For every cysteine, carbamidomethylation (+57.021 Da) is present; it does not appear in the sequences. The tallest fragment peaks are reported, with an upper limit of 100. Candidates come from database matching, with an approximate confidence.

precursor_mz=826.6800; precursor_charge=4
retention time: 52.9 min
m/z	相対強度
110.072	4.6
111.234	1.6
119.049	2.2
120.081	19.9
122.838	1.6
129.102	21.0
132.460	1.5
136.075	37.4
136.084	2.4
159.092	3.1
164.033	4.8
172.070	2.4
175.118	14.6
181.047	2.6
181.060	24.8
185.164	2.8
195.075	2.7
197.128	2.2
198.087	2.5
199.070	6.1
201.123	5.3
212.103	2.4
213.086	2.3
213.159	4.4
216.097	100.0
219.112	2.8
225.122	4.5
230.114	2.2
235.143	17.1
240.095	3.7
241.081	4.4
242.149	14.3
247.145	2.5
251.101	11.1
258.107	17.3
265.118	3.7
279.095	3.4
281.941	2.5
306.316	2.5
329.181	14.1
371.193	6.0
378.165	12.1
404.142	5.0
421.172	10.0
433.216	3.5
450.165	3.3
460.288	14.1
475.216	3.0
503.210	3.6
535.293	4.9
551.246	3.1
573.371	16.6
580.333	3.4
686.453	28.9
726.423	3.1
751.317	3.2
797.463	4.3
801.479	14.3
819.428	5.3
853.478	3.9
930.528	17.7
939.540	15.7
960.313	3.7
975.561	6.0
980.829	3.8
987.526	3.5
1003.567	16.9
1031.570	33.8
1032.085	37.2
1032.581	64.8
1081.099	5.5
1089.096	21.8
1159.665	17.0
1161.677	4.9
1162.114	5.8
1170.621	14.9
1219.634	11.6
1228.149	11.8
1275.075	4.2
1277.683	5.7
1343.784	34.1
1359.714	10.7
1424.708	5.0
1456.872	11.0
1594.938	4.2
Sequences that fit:
* SQIQEYVDYNGGAGVQHIALKTEDIITAIR picked at isotope +1 | 90%
Monoisotopic mass: 3301.6943 Da
Intensity explained: 73%
Bond coverage: 20 of 29
Organism: Homo sapiens
Precursor neutral mass: 3302.691 Da (M+1 peak)
Peak identities:
110.07  immonium H
136.08  immonium Y
172.07  int. NG
175.12  y1
198.09  b2-H2O
199.07  b2-NH3
216.10  b2
230.11  int. QE-CO
240.10  int. QE-H2O
242.15  int. QI
251.10  int. DY-CO
258.11  int. QE
279.10  int. DY
329.18  b3
371.19  int. IQE
378.17  int. YVD
421.17  int. QEY
460.29  y4
573.37  y5
580.33  y10++
686.45  y6
797.46  y14++
801.48  y7
930.53  y8
939.54  y17++
1003.57  y19++
1031.57  y9
1032.09  y20++
1032.58  y20++ 13C
1089.10  y21++
1159.67  y10
1162.11  y22-NH3++
1170.62  y22++
1219.63  y23-NH3++
1228.15  y23++
1277.68  y24++
1343.78  y12
1456.87  y13

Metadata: Sample source (organism): Homo sapiens. Digestion enzyme: trypsin. Method used for fragmentation: HCD.